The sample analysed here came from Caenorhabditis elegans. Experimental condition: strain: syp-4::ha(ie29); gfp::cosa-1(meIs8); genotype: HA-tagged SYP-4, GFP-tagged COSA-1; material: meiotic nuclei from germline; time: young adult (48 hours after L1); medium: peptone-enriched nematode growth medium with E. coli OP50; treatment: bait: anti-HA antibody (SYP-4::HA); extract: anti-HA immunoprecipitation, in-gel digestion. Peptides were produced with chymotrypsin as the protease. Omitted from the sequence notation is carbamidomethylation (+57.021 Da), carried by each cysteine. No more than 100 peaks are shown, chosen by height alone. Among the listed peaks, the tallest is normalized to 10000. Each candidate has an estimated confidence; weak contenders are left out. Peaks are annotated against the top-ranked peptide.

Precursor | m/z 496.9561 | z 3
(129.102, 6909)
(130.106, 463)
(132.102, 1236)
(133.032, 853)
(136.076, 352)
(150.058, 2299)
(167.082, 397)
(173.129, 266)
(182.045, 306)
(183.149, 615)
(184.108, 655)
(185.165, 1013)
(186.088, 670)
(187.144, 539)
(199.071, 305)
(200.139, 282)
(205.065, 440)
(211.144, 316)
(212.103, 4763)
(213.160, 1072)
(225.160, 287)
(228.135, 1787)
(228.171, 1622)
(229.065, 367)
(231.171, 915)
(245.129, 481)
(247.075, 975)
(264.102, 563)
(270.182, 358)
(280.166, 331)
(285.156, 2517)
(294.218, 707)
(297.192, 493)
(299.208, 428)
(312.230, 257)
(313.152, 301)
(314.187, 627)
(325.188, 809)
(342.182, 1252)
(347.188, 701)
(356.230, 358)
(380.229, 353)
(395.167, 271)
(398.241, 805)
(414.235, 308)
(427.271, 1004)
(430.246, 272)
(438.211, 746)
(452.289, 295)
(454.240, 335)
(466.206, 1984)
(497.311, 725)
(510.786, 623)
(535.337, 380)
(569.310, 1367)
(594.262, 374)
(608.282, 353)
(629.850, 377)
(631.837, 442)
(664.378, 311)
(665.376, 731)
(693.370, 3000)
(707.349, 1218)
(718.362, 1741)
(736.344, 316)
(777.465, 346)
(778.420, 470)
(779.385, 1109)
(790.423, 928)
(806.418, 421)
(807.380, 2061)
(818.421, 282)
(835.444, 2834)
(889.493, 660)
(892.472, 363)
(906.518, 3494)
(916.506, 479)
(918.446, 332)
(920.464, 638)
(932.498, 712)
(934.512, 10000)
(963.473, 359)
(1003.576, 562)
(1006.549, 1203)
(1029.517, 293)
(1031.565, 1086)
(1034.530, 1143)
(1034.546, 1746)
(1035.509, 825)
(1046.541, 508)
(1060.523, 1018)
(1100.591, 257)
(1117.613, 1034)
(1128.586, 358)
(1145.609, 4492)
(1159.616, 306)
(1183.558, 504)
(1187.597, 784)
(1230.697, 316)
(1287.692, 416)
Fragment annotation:
y1: 132.102
y2: 231.171
b2: 228.171
b5: 535.337
b6: 664.378
b8: 835.444
b9: 934.512
b10: 1031.565
b11: 1145.609
b12++: 629.850
y2-H2O: 213.160
b2-NH3: 211.144
b8-NH3: 818.421
b9-H2O: 916.506
b11-NH3: 1128.586
a9: 906.518
a10: 1003.576
a11: 1117.613
int(VIG): 270.182
int(PNI): 325.188
Sequence: KVIGHEGNVPNIVL - 98%
Formula: C67H113N19O19; Monoisotopic mass: 1487.8460 Da; Share of listed intensity explained: 32%; Backbone bonds with an ion: 9 of 13; Source protein: Replication factor C subunit 2 (rfc-2, O44175); Residues: 35-48; Taxon: Caenorhabditis elegans; Residues whose order the peaks leave open: K1-V2, I3-H5, G7-N8